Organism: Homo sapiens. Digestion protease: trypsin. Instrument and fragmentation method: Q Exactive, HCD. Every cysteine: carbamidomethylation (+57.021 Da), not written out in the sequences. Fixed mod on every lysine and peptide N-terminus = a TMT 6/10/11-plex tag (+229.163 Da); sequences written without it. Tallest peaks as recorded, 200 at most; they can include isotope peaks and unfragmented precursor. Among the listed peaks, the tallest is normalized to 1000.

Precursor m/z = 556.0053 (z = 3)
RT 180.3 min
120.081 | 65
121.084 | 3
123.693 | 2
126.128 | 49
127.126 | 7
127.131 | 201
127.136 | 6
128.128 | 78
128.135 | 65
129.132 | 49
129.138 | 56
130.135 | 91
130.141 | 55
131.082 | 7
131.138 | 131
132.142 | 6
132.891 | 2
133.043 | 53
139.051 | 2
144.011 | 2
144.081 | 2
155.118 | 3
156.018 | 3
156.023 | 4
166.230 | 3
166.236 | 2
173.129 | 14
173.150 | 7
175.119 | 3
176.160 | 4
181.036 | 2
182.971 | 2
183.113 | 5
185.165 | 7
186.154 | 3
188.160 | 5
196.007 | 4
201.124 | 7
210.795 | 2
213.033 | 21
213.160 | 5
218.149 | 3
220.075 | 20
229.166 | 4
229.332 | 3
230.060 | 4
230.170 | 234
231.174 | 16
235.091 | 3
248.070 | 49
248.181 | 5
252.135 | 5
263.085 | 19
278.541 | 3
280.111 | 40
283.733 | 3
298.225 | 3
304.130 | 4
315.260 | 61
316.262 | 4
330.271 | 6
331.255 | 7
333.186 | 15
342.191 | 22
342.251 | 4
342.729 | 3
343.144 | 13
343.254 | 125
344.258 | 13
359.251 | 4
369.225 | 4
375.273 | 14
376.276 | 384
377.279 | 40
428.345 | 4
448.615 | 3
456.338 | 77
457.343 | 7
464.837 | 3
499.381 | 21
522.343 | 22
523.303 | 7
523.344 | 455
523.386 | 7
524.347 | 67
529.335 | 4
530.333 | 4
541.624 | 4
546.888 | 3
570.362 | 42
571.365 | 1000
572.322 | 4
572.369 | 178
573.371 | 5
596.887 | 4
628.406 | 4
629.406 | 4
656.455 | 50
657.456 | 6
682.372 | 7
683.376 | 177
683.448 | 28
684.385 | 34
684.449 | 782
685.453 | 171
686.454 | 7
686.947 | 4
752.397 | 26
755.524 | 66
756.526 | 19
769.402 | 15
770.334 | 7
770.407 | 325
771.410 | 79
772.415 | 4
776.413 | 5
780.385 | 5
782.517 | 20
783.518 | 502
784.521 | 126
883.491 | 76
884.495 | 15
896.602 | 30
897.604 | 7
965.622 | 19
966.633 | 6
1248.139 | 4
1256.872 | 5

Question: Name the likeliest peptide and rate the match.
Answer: ILDLVISCFK (confident, 99%)

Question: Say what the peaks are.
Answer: y1 = 376.28; y2 = 523.34; y3 = 683.38; y3(2+) = 342.19; y4 = 770.41; y5 = 883.49; b1 = 343.25; b2 = 456.34; b3 = 571.37; b4 = 684.45; b5 = 783.52; b6 = 896.60; y1-NH3 = 359.25; y4-H2O = 752.40; b7-H2O = 965.62; a1 = 315.26; a2 = 428.35; a4 = 656.46; a5 = 755.52; internal-IS-CO = 173.13; internal-IS-H2O = 183.11; internal-LV-CO = 185.17; internal-IS = 201.12; internal-LV = 213.16; internal-SC-CO = 220.08; internal-SC-H2O = 230.06; internal-SC = 248.07; Imm-F = 120.08; Imm-C(cam) = 133.04; tag ion = 230.17; reporter = 126.13; reporter = 127.13; reporter = 127.13; reporter = 127.14; reporter = 128.13; reporter = 128.14; reporter = 129.13; reporter = 129.14; reporter = 130.14; reporter = 130.14; reporter = 131.14; Imm-F 13C = 121.08; reporter 13C = 132.14; tag ion 13C = 231.17; a1 13C = 316.26; b1 13C = 344.26; y1 13C = 377.28; b2 13C = 457.34; y2 13C = 524.35; b3 13C = 572.37; b3 13C2 = 573.37; a4 13C = 657.46; y3 13C = 684.39; b4 13C = 685.45; b4 13C2 = 686.45; a5 13C = 756.53; y4 13C = 771.41; y4 13C2 = 772.42; b5 13C = 784.52; y5 13C = 884.50; b6 13C = 897.60; b7-H2O 13C = 966.63

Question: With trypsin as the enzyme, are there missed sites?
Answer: Count: 0.

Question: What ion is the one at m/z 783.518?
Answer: m/z 783.518 is identified as b5, representing the first 5 residues (ILDLV), charge 1+.